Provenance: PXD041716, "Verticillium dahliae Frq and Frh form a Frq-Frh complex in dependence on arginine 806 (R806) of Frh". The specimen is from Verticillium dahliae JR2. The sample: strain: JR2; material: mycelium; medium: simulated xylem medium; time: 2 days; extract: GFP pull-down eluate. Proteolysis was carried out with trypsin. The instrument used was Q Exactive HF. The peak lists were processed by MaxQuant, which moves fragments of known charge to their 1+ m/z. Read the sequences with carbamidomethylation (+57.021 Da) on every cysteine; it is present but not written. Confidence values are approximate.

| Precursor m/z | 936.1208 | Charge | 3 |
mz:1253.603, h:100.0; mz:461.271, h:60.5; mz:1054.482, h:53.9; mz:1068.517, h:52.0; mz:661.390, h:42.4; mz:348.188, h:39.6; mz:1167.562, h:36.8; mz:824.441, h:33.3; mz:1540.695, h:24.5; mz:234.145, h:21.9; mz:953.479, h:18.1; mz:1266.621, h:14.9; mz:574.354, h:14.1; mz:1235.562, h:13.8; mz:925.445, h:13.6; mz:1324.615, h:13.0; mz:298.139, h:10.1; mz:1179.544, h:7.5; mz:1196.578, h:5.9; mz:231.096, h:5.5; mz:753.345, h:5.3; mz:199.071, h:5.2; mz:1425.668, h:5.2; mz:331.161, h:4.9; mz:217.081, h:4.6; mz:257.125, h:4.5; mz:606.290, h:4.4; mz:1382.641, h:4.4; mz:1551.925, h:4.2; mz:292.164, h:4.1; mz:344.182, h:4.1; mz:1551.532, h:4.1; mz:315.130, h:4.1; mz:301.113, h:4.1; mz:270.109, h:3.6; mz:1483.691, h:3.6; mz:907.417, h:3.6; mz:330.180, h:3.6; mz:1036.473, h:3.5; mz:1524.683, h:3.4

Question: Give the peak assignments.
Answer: 234.145 = y2 +SK, 348.188 = y3 +N, 461.271 = y4 +L, 574.354 = y5 +I, 661.390 = y6 +S, 824.441 = y7 +Y, 953.479 = y8 +E, 1068.517 = y9 +D, 1196.578 = y10 +Q, 1253.603 = y11 +G, 1324.615 = y12 +A, 1425.668 = y13 +T, 1540.695 = y14 +D, 292.164 = b2 +YK, 606.290 = b5 +GQE, 753.345 = b6 +F, 925.445 = b8 +AT, 1054.482 = b9 +E, 1167.562 = b10 +I, 1266.621 = b11 +V, 330.180 = y3-H2O, 331.161 = y3-NH3, 1179.544 = y10-NH3, 907.417 = b8-H2O, 1036.473 = b9-H2O, 199.071 = int(DT-H2O), 217.081 = int(DT), 231.096 = int(TE), 257.125 = int(AGQ), 301.113 = int(GQD), 315.130 = int(GQE), 344.182 = int(TEI)

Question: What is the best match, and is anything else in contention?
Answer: YKGQEFATEIVDTAGQDEYSILNSK
Match confidence: very strong, 99%

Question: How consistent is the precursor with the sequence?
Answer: Since the calculated m/z is 936.1188, the error works out to +2.2 ppm.

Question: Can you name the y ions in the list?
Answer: y2, y3, y4, y5, y6, y7, y8, y9, y10, y11, y12, y13 and y14.